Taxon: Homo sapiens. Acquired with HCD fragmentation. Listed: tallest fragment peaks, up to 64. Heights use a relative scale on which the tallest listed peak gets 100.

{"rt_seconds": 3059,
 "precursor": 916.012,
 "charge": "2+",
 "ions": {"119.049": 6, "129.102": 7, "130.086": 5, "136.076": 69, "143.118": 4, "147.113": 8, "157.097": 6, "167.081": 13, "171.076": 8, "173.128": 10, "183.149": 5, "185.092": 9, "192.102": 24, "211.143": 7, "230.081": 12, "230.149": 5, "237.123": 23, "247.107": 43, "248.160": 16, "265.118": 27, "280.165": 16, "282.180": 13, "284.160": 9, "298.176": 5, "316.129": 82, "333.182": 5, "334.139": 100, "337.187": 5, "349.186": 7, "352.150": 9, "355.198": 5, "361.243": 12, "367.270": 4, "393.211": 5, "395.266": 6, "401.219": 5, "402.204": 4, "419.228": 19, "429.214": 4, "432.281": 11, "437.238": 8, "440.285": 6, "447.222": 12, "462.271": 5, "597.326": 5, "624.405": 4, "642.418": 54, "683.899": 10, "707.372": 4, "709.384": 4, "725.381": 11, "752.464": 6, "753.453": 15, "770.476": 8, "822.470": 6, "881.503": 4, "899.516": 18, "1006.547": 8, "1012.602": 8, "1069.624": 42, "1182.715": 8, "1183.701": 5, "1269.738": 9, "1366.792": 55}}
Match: YTSLPSLGLEQPLALTK 0.99
Molecular formula: C84H139N19O26; Source protein: Transcription cofactor vestigial-like protein 4 (VGLL4, Q14135); Location: 121-137
Fragment annotation: 129.102 is y1-H2O; 130.086 is y1-NH3; 136.076 is immonium Y; 147.113 is y1; 157.097 is int(PS-CO); 167.081 is int(PS-H2O); 183.149 is int(LP-CO); 185.092 is int(PS); 211.143 is int(LP); 230.149 is y2-H2O; 237.123 is a2; 247.107 is b2-H2O; 248.160 is y2; 265.118 is b2; 280.165 is int(SLP-H2O); 282.180 is int(PLA); 298.176 is int(SLP); 334.139 is b3-H2O; 352.150 is b3; 355.198 is int(PSLG); 361.243 is y3; 395.266 is int(PLAL); 432.281 is y4; 447.222 is b4-H2O; 597.326 is int(PSLGLE); 624.405 is y6-H2O; 642.418 is y6; 683.899 is y13++; 752.464 is y7-H2O; 753.453 is y7-NH3; 770.476 is y7; 881.503 is y8-H2O; 899.516 is y8; 1012.602 is y9; 1069.624 is y10; 1182.715 is y11; 1269.738 is y12; 1366.792 is y13